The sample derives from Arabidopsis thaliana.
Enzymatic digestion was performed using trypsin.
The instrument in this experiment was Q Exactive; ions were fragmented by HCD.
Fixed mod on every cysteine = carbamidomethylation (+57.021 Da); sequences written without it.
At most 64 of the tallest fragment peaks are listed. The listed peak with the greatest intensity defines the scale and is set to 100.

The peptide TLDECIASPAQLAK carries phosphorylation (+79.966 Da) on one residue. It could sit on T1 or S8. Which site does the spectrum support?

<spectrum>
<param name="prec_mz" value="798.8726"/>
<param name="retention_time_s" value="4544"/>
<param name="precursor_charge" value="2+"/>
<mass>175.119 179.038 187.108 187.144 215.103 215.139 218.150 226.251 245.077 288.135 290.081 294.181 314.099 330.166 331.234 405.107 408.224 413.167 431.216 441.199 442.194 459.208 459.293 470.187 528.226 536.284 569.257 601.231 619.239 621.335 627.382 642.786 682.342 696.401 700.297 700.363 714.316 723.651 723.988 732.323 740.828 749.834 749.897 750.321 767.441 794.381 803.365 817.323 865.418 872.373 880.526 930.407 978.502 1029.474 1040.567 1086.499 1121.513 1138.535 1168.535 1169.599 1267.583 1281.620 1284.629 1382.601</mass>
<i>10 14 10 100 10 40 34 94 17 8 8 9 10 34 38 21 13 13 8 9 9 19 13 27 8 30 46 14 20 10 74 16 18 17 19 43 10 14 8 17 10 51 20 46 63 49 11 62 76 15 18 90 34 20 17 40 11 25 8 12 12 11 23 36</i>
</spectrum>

The modification is located at S8, i.e. TLDECIAS[+79.9663]PAQLAK. Putting the modification on S8 matches b2 at 215.139, y7 at 794.381 and y8 at 865.418; putting it on T1 does not.

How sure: confident, 99%
Fragment assignments: [(218.150, "y2"), (331.234, "y3"), (459.293, "y4"), (627.382, "y6"), (794.381, "y7"), (865.418, "y8"), (978.502, "y9"), (1138.535, "y10"), (1267.583, "y11"), (1382.601, "y12"), (215.139, "b2"), (330.166, "b3"), (459.208, "b4"), (619.239, "b5"), (732.323, "b6"), (803.365, "b7"), (696.401, "y7-H3PO4"), (767.441, "y8-H3PO4"), (880.526, "y9-H3PO4"), (1121.513, "y10-NH3"), (1169.599, "y11-H3PO4"), (1284.629, "y12-H3PO4"), (441.199, "b4-H2O"), (601.231, "b5-H2O"), (714.316, "b6-H2O"), (1168.535, "b11-H3PO4"), (1281.620, "b12-H3PO4"), (187.144, "a2"), (431.216, "a4"), (245.077, "int DE"), (290.081, "int EC"), (405.107, "int DEC")]